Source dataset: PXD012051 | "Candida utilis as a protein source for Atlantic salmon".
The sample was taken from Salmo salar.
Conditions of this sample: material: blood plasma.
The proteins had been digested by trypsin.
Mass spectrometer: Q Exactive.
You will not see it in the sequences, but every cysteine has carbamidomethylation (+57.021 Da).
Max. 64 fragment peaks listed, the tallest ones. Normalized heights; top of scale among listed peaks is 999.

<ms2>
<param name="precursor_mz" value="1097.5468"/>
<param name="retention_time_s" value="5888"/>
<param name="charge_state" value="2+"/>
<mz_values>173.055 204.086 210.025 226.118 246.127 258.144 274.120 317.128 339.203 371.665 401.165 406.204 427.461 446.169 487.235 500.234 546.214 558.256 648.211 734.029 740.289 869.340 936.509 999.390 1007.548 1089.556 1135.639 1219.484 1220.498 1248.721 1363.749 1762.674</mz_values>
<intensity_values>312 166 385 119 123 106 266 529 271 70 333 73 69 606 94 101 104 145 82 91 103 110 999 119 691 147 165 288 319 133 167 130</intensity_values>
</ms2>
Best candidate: [Carbamyl]-EIDVDSEDLKAPVTYSITR (0.40)
Precursor neutral mass: 2193.079 Da
Peak identities:
b_1: 173.055
a_2: 258.144
b_3: 401.165
b_4: 500.234
y_8: 936.509
y_9: 1007.548
y_10: 1135.639
y_11: 1248.721
y_12: 1363.749